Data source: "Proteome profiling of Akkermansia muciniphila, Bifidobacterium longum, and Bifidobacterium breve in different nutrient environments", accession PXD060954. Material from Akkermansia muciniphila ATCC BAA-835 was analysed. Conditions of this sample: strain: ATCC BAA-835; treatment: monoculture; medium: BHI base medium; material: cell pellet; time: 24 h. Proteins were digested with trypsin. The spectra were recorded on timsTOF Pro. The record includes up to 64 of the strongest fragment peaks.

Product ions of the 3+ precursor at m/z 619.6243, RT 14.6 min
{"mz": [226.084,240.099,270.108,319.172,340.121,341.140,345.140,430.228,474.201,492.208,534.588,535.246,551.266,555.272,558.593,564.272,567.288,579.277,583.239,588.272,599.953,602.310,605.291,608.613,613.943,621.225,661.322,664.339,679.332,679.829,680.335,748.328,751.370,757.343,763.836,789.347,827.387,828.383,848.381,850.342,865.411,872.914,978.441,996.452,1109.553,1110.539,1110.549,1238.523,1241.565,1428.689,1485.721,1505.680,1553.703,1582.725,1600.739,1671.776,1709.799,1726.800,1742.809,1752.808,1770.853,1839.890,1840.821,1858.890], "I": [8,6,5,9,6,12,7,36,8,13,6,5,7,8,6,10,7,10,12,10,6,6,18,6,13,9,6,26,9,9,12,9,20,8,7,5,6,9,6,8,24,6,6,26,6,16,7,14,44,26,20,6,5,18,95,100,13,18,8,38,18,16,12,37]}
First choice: NAAN[Deamidated]GATFLMNSPHPADK
ID confidence: moderate, 65%
Lower-ranked matches: N[Deamidated]AANGATFLMNSPHPADK [very weak, 25%]
Positional isomers that this scan does not fully resolve.
Protein: Pyruvate flavodoxin/ferredoxin oxidoreductase domain protein (Amuc_0799, B2UQ98)
Organism: Akkermansia muciniphila
Ion assignments, taking the likeliest candidate: 240.099 [b3-NH3]; 345.140 [internal-N[Deamidated]GAT]; 430.228 [y4]; 555.272 [y10^2]; 567.288 [y5]; 583.239 [b7-H2O]; 613.943 [prec-NH3^3]; 664.339 [y6]; 679.332 [y12^2]; 679.829 [y12^2+i]; 680.335 [y12^2+2i]; 748.328 [b8]; 751.370 [y7]; 827.387 [y16-H2O^2]; 848.381 [y8-NH3]; 865.411 [y8]; 978.441 [y9-H2O]; 996.452 [y9]; 1428.689 [y13]; 1485.721 [y14]; 1582.725 [y15-H2O]; 1600.739 [y15]; 1671.776 [y16]; 1742.809 [y17]